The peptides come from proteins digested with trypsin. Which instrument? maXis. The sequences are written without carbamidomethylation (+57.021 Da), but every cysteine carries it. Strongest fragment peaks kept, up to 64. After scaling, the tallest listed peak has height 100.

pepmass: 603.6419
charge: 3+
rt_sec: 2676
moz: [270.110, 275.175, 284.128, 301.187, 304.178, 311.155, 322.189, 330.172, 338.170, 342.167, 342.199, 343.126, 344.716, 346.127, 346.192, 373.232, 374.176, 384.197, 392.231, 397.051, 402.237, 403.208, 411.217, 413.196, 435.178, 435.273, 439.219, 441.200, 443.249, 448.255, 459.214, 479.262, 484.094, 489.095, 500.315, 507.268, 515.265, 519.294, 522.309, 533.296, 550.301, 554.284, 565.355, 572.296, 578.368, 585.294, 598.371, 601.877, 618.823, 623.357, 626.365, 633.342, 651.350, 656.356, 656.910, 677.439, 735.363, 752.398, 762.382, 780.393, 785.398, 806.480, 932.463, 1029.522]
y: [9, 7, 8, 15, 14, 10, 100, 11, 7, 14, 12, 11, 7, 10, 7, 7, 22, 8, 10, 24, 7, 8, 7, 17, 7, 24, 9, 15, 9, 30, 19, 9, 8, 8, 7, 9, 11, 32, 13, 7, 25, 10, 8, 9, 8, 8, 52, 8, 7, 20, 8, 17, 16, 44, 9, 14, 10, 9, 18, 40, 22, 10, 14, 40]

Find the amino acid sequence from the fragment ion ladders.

The neutral mass is 1807.904 Da for the 3+ precursor at m/z 603.6419.

Stepping through the y ions from the C-terminus, beginning from water plus a proton (19.018):
y 301.187: +282.169 = a gap that this step does not resolve
y 448.255: +147.068 = F
y 519.294: +71.039 = A
y 656.356: +137.062 = H
y 785.398: +129.042 = E
y 932.463: +147.065 = F
y 1029.522: +97.059 = P
Last y -> MH+ (whole peptide): 779.39 = a gap that this step does not resolve

From the N-terminus, the b series, with one proton (1.007) as its origin:
b 322.189: +321.182 = a gap that this step does not resolve
b 435.273: +113.084 = L/I
b 550.301: +115.028 = D
b 651.350: +101.049 = T
b 780.393: +129.043 = E

From these steps alone: [gap 321.182]LDTEPFEHAF[gap 282.169]. Leu and Ile weigh the same, so both are written L.

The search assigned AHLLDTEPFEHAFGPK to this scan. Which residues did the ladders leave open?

321.182 = AHL (calculated 321.180)
282.169 = GPK (calculated 282.169)
The whole peptide comes to 1807.889 Da, against 1807.904 measured.

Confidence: very strong, 99%
Fragment ions: y3 +GPK (301.187), y4 +F (448.255), y5 +A (519.294), y6 +H (656.356), y7 +E (785.398), y8 +F (932.463), y9 +P (1029.522), y9++ (515.265), b3 +AHL (322.189), b4 +L (435.273), b5 +D (550.301), b6 +T (651.350), b7 +E (780.393), y7-H2O++ (384.197), y13-H2O++ (735.363), b3-H2O (304.178), b6-H2O (633.342), b7-H2O (762.382), a5 (522.309), a6 (623.357), a7 (752.398), DTE internal (346.127), EPF internal (374.176), HAFG internal (413.196), LLDT internal (443.249), LDTE internal (459.214), HLLD internal (479.262)